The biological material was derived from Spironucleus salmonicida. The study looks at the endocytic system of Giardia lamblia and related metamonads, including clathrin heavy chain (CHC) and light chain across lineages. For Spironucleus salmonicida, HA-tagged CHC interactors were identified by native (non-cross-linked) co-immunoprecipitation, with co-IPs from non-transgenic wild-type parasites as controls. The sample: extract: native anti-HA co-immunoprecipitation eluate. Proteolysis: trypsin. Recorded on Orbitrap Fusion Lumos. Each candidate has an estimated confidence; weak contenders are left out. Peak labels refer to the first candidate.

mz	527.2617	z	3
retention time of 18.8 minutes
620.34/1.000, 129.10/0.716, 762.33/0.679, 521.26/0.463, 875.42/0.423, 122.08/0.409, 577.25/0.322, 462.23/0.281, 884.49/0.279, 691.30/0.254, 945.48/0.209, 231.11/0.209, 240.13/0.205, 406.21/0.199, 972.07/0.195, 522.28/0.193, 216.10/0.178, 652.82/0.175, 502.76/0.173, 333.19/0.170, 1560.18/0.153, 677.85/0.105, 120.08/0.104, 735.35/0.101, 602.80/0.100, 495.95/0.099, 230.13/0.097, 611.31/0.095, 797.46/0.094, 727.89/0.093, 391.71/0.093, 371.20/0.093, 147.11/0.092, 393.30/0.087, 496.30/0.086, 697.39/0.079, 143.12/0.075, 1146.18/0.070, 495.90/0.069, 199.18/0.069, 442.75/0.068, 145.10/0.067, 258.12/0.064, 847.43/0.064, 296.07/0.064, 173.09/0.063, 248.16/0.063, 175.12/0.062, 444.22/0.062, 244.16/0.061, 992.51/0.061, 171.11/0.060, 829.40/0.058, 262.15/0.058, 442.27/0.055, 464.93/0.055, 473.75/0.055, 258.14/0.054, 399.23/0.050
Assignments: 175.12 -> y(1) +R | 333.19 -> y(3) +SA | 462.23 -> y(4) +E | 691.30 -> y(6) +ND | 762.33 -> y(7) +A | 875.42 -> y(8) +L | 652.82 -> y(12)^2 | 577.25 -> b(5) | 444.22 -> y(4)-H2O | 258.12 -> b(2)-H2O | 521.26 -> parent-H2O^3 | 442.27 -> int. AEKL | 120.08 -> Imm-F
Suggested sequence: QFTAEKLANDESAR, probability 99%
Chemical formula: C66H106N20O25 | Intensity explained: 32% | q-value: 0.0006 | Source protein: asparagine--tRNA ligase (SS50377_19020, V6LAQ9) | Precursor neutral mass: 1578.763 Da | Residues whose order the peaks leave open: Q1-F2, T3-E5, N9-D10, S12-A13